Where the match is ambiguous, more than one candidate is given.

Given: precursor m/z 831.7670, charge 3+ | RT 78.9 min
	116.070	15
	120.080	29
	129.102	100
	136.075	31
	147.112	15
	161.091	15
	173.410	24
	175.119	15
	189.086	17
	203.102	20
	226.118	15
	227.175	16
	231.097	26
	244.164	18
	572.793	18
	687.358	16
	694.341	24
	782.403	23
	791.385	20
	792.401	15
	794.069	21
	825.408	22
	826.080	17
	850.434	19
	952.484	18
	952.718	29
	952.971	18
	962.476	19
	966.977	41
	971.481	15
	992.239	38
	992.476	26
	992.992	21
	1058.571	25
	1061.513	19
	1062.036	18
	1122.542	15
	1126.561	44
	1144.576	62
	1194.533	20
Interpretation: IKESLELMQYLPQHTIETYR isolated at M+1
How sure: low, 40%
Other candidates: IKESLELMQ[+0.9840]YLPQHTIETYR - very low, 20%; something unlisted - low, 40%
A deamidated peptide is hard to tell from a heavier isotope of the unmodified one.
Observed mass: 2492.279 Da (M+1 peak)
Peak assignments for the first candidate: 136.075 immonium Y, 175.119 y1, 572.793 y9^2, 782.403 y6, 952.484 y15-18^2, 952.971 y15-17^2, 1126.561 y9-18, 1144.576 y9

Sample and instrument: Derived from Homo sapiens. Conditions of this sample: strain: HaCaT; material: keratinocyte cell lysate; medium: DMEM with 10% fetal bovine serum. Enzyme used for proteolysis: trypsin. MS/MS on Orbitrap Fusion, fragmentation by HCD.